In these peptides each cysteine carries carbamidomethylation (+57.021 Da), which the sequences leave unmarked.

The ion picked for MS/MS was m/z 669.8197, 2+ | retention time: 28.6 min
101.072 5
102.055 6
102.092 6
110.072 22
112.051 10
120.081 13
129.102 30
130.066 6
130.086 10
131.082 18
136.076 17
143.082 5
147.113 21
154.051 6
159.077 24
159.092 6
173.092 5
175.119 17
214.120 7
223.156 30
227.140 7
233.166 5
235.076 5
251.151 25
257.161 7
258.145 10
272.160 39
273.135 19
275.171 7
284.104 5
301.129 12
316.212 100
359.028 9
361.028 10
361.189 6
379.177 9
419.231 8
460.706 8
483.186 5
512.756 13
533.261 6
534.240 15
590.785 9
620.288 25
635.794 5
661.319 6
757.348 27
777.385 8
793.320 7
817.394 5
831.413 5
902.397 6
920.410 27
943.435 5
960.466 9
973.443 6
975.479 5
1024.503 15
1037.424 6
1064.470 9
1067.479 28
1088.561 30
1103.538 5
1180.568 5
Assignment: SAIFYHSEEQK, probability 99%
Mods: none
Theoretical neutral mass: 1337.6252 Da
Backbone bonds with an ion: 8 of 10
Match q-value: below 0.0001
Protein match: peptide-methionine (S)-S-oxide reductase (Esi_0027_0013, D7FUB3)
Order taken from the database: S1-A2
Assigned peaks:
b3 272.160
y1-H2O 129.102
y8 1067.479
y6 757.348
y7 920.410
y5 620.288
b2 159.077
Imm-H 110.072
y1 147.113
YH-CO internal 273.135
a2 131.082
Imm-Y 136.076
y8^2 534.240
Imm-F 120.081
YH internal 301.129
y2-NH3 258.145
y1-NH3 130.086
y6^2 379.177
y9^2 590.785
b9 1064.470
y7^2 460.706
b4 419.231
y2-H2O 257.161
y2 275.171
Imm-E 102.055
y4 533.261
y7-H2O 902.397
y9 1180.568
HSEE internal 483.186
Imm-Q 101.072

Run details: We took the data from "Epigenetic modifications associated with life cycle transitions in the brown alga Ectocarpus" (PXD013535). Origin (species): Ectocarpus siliculosus. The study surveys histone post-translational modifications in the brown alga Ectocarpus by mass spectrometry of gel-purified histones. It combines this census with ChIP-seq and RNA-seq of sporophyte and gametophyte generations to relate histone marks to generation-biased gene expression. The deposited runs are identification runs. The sample: strain: Ec32; material: histones from isolated nuclei; extract: acid-extracted histones, SDS-PAGE gel band, protease digest. Protein digestion was performed with trypsin. Instrument used: Q Exactive HF-X. Fragmentation used: HCD.